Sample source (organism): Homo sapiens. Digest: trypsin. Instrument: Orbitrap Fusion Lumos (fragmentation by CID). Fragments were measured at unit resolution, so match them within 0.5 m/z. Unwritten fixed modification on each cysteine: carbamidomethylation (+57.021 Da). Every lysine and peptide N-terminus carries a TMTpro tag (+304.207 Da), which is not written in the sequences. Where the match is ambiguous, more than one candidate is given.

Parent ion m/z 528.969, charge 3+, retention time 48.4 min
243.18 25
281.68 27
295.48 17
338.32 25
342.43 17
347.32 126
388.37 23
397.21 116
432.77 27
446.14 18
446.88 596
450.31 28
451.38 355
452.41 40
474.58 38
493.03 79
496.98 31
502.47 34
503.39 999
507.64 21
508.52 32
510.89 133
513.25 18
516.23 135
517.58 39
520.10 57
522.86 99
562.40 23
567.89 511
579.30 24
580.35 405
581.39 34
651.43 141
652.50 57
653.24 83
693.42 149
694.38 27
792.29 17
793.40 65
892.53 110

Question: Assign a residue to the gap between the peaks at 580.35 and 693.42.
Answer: The spacing comes out at 113.07. That corresponds to leucine or isoleucine (L/I), residue mass 113.08.

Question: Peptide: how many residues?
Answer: Residues: 8.

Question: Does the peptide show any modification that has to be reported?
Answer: No modifications to list.

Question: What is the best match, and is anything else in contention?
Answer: ACQEVLEK
Chance of being right: 0.95

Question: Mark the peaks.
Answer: y3++ (347.32), b4++ or y4++ (397.21), b5++ (446.88), y1 (451.38), y1 iso1 (452.41), b6++ (503.39), y6-H2O++ (516.23), y2-H2O (562.40), b7++ (567.89), y2 (580.35), y2 iso1 (581.39), y3 (693.42), y3 iso1 (694.38), b4 (793.40), b5 (892.53)